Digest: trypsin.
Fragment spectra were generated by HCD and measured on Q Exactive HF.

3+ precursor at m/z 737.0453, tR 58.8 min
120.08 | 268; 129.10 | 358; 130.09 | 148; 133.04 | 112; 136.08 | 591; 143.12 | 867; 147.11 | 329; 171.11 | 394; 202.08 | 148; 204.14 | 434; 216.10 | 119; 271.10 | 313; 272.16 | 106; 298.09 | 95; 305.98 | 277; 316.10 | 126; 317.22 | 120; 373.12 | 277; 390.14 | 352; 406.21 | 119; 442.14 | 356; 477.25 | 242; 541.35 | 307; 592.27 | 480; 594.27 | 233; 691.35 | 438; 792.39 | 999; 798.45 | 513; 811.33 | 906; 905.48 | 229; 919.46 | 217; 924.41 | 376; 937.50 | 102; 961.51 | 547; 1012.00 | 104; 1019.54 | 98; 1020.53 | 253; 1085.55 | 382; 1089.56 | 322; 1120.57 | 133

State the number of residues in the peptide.
A total of 19 residues.

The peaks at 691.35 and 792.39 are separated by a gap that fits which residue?
Gap of 101.04 observed, consistent with residue mass 101.05 for threonine (T).

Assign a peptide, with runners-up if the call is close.
AVTLRQEYQTNLTVDC[+57.0215]IGK
Match probability: 0.99

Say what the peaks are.
129.10: y1-H2O+; 130.09: y1-NH3+; 133.04: C(cam) immonium; 136.08: Y immonium; 143.12: a2+; 147.11: y1+; 171.11: b2+; 204.14: y2+; 216.10: internal TN; 272.16: b3+; 317.22: y3+; 477.25: y4+; 541.35: b5+; 592.27: y5+; 691.35: y6+; 792.39: y7+; 798.45: b7+; 905.48: y8+; 961.51: b8+; 1089.56: b9+; 1120.57: y10+
Likely co-fragmented peptide: C[+57.0215]TAGC[+57.0215]IGC[+57.0215]GMC[+57.0215]VK, 2+, precursor 737.29. Ions: 390.14: b4+; 406.21: y3+; 594.27: y5+; 811.33: y7+; 924.41: y8+